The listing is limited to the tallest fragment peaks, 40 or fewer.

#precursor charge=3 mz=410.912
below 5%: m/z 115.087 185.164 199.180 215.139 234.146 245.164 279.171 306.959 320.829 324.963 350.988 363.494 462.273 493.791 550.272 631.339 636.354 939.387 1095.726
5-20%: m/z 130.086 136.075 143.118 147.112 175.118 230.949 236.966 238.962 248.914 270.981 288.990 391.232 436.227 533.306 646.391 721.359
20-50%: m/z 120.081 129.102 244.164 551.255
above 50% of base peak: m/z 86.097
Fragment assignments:
* 86.097 = immonium L/I
* 120.081 = immonium F
* 129.102 = y1-H2O
* 130.086 = y1-NH3
* 147.112 = y1
* 215.139 = internal TI
* 244.164 = y2
* 391.232 = y3
* 462.273 = y4
* 533.306 = y5
* 646.391 = y6
Peptide call: GKQGTILAAFPK (99%)
Mods: none; Elemental formula: C57H95N15O15; Bond coverage: 6 of 11; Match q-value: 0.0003; Source protein: Large ribosomal subunit protein uL24 (rplX, A0ABM5M3N0); Protein positions: 18-29; Species: Bacillus atrophaeus; Neutral mass: 1229.714 Da; Order taken from the database: G1-I6

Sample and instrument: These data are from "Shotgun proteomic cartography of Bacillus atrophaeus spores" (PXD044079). The sample analysed here came from Bacillus atrophaeus ATCC 9372. Experimental condition: strain: ATCC 9372; material: spores; extract: SDS-PAGE single band, trypsin digest. The proteins had been digested by trypsin. Data were collected on Q Exactive HF.